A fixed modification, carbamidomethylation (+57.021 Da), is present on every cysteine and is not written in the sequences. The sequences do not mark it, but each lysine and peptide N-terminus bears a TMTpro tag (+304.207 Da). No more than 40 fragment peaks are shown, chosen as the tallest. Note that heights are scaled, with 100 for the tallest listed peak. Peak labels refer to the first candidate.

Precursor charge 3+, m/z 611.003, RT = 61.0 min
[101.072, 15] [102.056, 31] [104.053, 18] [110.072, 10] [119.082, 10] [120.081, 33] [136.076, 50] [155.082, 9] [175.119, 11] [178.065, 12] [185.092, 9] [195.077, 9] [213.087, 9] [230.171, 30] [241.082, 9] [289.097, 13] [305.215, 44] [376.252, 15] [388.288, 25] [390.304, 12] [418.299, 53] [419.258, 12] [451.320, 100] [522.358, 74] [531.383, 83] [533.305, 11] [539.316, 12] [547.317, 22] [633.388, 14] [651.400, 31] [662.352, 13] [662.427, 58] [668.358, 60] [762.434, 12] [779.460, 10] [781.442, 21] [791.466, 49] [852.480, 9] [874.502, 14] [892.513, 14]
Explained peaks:
101.072 → imm(Q)
102.056 → imm(E)
104.053 → imm(M)
289.097 → int CQ
305.215 → tag ion
390.304 → a1+
418.299 → b1+
451.320 → y1+
522.358 → y2+
531.383 → b2+
633.388 → y3-H2O+
651.400 → y3+
662.427 → b3+
762.434 → y4-NH3+
779.460 → y4+
791.466 → b4+
874.502 → b5-H2O+
892.513 → b5+
Best match: LLMETCQEAK
Probability: 0.99
PTMs: only the fixed ones
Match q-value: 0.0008
Neutral mass: 1829.987 Da

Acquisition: Organism(s): Arabidopsis thaliana. Conditions of this sample: material: seedlings; medium: MS solid medium. For digestion, trypsin was used. Mass spectrometer: Q Exactive HF. Fragmentation method: HCD.